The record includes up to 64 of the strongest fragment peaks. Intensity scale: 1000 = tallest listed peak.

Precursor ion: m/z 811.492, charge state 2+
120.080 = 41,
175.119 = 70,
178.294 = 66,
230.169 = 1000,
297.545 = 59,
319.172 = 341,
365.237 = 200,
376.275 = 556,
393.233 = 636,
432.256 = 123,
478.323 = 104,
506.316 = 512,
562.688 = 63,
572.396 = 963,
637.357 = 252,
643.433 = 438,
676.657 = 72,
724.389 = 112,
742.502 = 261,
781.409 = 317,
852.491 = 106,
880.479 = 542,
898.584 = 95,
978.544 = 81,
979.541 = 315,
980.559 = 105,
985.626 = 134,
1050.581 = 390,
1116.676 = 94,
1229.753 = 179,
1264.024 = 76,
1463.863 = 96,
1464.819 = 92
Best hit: [+229.1629]-YLMSGVVAPVK[+229.1629] 99%
Mods: a TMT 6/10/11-plex tag on the N-terminus and a TMT 6/10/11-plex tag on K11; Molecular formula: C70[13C]8H130N14[15N]2O18S; Calculated monoisotopic mass: 1620.9679 Da; Matched intensity: 83%; Bonds covered: 9 of 10; Source protein: Non-lysosomal glucosylceramidase (Gba2, Q69ZF3); Residues: 567-577; Organism: Mus musculus; Stretches of unproven order: P9-V10
Annotation: 230.169 [tag ion], 365.237 [a1], 376.275 [y1], 393.233 [b1], 478.323 [a2], 506.316 [b2], 572.396 [y3], 637.357 [b3], 643.433 [y4], 724.389 [b4], 742.502 [y5], 781.409 [b5], 880.479 [b6], 898.584 [y7], 979.541 [b7], 985.626 [y8], 1050.581 [b8], 1229.753 [y10]

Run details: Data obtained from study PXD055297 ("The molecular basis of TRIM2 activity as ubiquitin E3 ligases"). Organisms in this study: Homo sapiens and Mus musculus. Recorded for this sample: method: TMT isobaric labelling, high pH reversed-phase fractionation, nanoLC-MS/MS DDA; fraction: fraction 7. Proteins were proteolysed with trypsin. Fragmentation used: HCD.